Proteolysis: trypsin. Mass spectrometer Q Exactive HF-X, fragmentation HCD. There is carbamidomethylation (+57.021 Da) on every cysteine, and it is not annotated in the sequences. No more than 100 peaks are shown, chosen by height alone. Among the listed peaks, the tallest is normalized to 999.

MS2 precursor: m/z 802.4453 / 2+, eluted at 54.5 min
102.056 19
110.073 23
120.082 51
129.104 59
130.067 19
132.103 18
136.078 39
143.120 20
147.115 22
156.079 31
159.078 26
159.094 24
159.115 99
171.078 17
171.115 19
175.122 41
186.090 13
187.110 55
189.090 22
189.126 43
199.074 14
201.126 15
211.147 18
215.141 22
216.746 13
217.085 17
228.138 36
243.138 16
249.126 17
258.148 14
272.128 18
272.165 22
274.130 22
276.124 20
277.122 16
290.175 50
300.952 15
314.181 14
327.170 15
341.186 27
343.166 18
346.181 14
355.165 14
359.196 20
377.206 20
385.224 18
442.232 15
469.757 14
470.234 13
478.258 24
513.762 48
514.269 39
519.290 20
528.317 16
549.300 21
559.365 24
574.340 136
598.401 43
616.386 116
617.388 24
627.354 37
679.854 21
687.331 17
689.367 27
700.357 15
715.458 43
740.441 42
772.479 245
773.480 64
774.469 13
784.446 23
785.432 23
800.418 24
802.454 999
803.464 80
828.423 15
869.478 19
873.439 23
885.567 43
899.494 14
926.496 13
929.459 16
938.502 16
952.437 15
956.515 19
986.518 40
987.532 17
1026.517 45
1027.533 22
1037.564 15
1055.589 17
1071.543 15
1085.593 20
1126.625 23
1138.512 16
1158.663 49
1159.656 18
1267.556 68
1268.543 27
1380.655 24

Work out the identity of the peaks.
132.103 (y1 +L), 189.126 (y2 +G), 290.175 (y3 +T), 377.206 (y4 +S), 478.258 (y5 +T), 549.300 (y6 +A), 186.090 (b2 +AN), 385.224 (b4 +KA), 627.354 (b6 +EL), 740.441 (b7 +I), 869.478 (b8 +E), 956.515 (b9 +S), 1055.589 (b10 +V), 1126.625 (b11 +A), 171.115 (y2-H2O), 272.165 (y3-H2O), 359.196 (y4-H2O), 938.502 (b9-H2O), 469.757 (b9-H2O^2), 519.290 (b10-H2O^2), 102.056 (E immonium)

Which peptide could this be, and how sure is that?
ANKAELIESVATSTGL
Estimated probability: 99%
Other contenders: -

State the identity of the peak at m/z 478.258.
The ion observed at m/z 478.258 is y5. It represents the last 5 residues (TSTGL), charge 1+.

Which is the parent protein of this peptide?
DNA-binding protein HU (CKN69_10455, A0A2R8A0F1, Carnobacterium divergens), residues 2 to 17; number of other genes with the same peptide: 1.

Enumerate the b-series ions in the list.
b2, b4, b6, b7, b8, b9, b10 and b11.

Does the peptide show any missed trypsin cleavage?
1 missed, following K3.